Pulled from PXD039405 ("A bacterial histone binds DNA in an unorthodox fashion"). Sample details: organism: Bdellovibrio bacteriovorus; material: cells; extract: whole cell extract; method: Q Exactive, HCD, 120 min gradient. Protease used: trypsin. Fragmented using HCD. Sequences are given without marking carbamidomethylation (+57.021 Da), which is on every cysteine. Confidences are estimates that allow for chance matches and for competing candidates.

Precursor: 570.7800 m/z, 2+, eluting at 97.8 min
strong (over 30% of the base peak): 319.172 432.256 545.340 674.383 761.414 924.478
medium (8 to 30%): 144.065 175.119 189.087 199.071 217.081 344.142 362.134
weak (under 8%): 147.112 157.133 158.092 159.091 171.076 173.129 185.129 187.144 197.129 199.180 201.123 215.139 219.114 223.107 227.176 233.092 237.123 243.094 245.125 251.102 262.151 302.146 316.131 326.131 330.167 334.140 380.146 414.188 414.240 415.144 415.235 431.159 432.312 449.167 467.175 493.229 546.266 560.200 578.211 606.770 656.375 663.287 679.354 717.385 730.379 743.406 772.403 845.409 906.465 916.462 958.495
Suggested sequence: DTYSEILGSR
Estimated probability: 99%
Elemental formula: C48H77N13O19
Calculated mass: 1139.5459 Da
Precursor mass error: -0.4 ppm
Share of listed intensity explained: 79%
Bonds covered: 8 of 9
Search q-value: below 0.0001
From protein: Alkylphosphonate ABC transporter (B9G79_14220, A0A1Z3NAY7)
Species: Bdellovibrio bacteriovorus
Measured neutral mass: 1139.545 Da
Peak labels: 761.414: y7; 924.478: y8; 432.256: y4; 545.340: y5; 674.383: y6; 319.172: y3; 189.087: a2; 362.134: b3-18; 217.081: b2; 175.119: y1; 199.071: b2-18; 380.146: b3; 199.180: internal-IL-28; 251.102: internal-YS; 330.167: internal-SEI; 223.107: internal-YS-28; 578.211: b5-18; 262.151: y2; 743.406: y7-18; 906.465: y8-18; 449.167: b4-18; 656.375: y6-18; 493.229: internal-YSEI; 158.092: y1-17; 233.092: internal-YS-18; 245.125: y2-17; 302.146: y3-17; 227.176: internal-IL; 467.175: b4